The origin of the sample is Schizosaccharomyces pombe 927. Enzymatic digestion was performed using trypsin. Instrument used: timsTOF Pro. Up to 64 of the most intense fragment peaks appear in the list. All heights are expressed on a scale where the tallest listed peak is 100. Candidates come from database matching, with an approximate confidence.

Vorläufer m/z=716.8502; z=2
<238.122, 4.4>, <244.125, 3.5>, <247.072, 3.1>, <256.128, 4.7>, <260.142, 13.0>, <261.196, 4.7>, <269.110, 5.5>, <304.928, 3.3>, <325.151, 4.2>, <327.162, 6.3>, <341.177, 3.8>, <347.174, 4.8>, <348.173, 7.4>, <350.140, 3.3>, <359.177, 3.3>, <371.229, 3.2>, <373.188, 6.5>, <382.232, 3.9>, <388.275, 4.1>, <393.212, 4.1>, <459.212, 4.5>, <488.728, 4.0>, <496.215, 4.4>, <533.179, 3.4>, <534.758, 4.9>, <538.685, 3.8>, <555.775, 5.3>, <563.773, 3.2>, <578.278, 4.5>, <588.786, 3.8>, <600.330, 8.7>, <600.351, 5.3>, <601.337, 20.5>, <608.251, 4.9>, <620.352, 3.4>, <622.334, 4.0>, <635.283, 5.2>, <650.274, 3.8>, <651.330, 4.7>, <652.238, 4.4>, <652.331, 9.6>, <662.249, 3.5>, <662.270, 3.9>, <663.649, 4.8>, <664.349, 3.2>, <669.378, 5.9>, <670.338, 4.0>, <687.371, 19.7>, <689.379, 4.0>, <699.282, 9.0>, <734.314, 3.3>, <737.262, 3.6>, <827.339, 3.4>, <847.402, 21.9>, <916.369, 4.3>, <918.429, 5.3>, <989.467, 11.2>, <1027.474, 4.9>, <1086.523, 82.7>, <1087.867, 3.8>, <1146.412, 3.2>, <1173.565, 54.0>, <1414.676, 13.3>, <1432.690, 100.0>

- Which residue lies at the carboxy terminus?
  K, lysine.

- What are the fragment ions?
  y5 (600.330); y6 +S (687.371); y7 +C[+57.0215] (847.402); y8 +A (918.429); y9 +A (989.467); y10 +P (1086.523); y11 +S (1173.565); y12++ +K (651.330); b2 +MK (260.142); b3 +S (347.174); y3-NH3 (371.229); y6-NH3 (670.338); y10-H2O++ (534.758); y11-H2O++ (578.278); b12-NH3++ (635.283); precursor (1432.690); internal SPA (256.128)

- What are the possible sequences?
  MKSPAAC[+57.0215]SPDQLK, probability 0.99

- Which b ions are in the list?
  b2 and b3.

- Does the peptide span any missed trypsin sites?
  1 (after K2).